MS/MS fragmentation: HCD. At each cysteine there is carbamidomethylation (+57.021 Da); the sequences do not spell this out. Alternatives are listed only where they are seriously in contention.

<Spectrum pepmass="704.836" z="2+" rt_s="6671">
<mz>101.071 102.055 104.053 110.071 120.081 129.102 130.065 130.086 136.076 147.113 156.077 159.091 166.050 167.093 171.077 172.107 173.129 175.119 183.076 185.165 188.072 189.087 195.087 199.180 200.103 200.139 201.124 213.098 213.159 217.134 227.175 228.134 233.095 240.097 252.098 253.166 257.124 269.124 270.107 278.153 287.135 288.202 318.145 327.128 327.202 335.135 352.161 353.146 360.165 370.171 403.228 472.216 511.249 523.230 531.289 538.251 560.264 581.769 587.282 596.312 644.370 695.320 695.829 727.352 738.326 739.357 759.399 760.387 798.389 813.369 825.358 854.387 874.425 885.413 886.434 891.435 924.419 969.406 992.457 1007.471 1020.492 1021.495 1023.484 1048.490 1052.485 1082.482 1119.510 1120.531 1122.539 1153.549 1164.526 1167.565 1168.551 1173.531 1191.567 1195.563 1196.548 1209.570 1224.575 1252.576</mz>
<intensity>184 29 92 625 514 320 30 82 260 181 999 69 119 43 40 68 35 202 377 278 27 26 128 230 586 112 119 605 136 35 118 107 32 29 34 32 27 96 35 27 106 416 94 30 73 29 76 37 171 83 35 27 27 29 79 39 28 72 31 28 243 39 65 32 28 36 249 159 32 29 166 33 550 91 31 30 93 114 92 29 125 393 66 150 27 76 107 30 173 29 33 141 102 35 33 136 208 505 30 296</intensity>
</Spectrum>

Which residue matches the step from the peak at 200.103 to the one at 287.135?
Delta = 87.032; match: serine (S) (residue mass 87.032).

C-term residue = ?
It is arginine (R).

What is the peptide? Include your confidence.
AQSTFN[Deamidated]DLQDLR
Est. probability: 99%

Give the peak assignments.
m/z 175.119: y1
m/z 288.202: y2
m/z 403.228: y3
m/z 531.289: y4
m/z 644.370: y5
m/z 759.399: y6
m/z 874.425: y7
m/z 1021.495: y8
m/z 511.249: y8++
m/z 1122.539: y9
m/z 1209.570: y10
m/z 200.103: b2
m/z 287.135: b3
m/z 1191.567: y10-H2O
m/z 183.076: b2-NH3
m/z 269.124: b3-H2O
m/z 270.107: b3-NH3
m/z 370.171: b4-H2O
m/z 172.107: a2
m/z 695.829: prec-H2O++
m/z 101.071: imm Q
m/z 120.081: imm F

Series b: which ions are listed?
b2 and b3.

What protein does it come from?
Ras-related protein Rap-1A (RAP1A, P62834), residues 86 to 97 (other genes whose proteins hold it: 2).